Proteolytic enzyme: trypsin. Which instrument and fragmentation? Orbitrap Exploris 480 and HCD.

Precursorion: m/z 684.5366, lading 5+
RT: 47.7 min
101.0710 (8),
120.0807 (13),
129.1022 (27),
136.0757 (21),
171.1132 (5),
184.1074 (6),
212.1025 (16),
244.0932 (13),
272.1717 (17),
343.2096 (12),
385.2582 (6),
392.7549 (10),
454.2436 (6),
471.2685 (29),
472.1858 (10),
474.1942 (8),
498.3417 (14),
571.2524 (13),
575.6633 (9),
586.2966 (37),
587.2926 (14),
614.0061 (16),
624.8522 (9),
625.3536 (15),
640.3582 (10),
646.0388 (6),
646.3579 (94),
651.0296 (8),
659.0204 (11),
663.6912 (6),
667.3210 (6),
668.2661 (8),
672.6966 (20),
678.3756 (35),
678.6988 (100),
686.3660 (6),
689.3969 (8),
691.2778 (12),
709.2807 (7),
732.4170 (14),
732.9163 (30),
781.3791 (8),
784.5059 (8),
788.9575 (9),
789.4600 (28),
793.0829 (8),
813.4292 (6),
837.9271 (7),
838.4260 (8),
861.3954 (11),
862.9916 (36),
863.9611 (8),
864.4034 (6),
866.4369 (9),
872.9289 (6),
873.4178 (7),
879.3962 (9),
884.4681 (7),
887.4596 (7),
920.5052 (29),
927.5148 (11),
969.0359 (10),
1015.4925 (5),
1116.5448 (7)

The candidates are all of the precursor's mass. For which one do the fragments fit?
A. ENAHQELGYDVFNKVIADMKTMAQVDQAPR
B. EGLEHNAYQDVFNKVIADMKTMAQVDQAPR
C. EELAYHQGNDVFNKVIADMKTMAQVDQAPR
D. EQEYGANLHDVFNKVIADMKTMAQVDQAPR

The answer is A. Count of matched b and y ions: 18 for A, 14 for B, 14 for C and 14 for D.

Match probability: 99%
Peaks accounted for:
y2 272.1717
y3 343.2096
y4 471.2685
y5 586.2966
y7 813.4292
y8 884.4681
y9 1015.4925
y10 1116.5448
y14 2+ 781.3791
y15 2+ 837.9271
y16 2+ 887.4596
y18 3+ 672.6966
y21 3+ 793.0829
y23 3+ 866.4369
b2 244.0932
b6 709.2807
b8 879.3962
b15 2+ 872.9289
y4-NH3 454.2436
b6-H2O 691.2778
b8-H2O 861.3954
b15-NH3 2+ 864.4034
imm. Q 101.0710
imm. F 120.0807
imm. Y 136.0757
y15 2+ isotope 838.4260